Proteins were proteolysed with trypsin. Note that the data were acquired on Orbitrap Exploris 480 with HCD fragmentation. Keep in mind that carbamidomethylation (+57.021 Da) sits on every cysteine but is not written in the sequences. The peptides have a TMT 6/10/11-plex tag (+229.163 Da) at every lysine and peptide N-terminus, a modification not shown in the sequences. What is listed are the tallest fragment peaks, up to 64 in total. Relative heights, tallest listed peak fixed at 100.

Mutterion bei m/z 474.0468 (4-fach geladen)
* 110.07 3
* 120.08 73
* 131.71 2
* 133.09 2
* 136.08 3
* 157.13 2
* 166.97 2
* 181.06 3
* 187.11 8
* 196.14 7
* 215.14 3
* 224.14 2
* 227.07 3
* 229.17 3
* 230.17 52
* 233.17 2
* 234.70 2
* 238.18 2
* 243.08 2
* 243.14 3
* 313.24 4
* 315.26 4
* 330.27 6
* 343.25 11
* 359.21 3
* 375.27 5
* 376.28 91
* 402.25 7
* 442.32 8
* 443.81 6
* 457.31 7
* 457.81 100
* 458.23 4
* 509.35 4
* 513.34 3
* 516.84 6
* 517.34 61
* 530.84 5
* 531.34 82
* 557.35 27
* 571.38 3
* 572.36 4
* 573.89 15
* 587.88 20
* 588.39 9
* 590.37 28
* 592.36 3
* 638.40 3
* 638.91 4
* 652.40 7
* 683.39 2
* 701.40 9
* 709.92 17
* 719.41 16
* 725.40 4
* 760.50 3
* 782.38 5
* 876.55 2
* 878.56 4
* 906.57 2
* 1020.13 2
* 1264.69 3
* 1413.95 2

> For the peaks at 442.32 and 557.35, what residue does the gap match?
The separation is 115.03, consistent with aspartate (D) at residue mass 115.03.

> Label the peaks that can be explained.
y1 at 376.28 | y2²⁺ at 238.18 | y3 at 590.37 | y4 at 719.41 | b1 at 343.25 | b2 at 442.32 | b3 at 557.35 | b4²⁺ at 457.81 | b5²⁺ at 531.34 | b6²⁺ at 587.88 | b7²⁺ at 652.40 | b8²⁺ at 709.92 | y3-H2O at 572.36 | y4-H2O at 701.40 | a1 at 315.26 | Imm-F at 120.08 | whole tag at 230.17

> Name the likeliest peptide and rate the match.
- LVDKFLEDVK [almost certain, 99%]

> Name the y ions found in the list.
y1, y2, y3 and y4.

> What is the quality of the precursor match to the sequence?
Referenced to the computed m/z of 474.0471, the error is -0.5 ppm.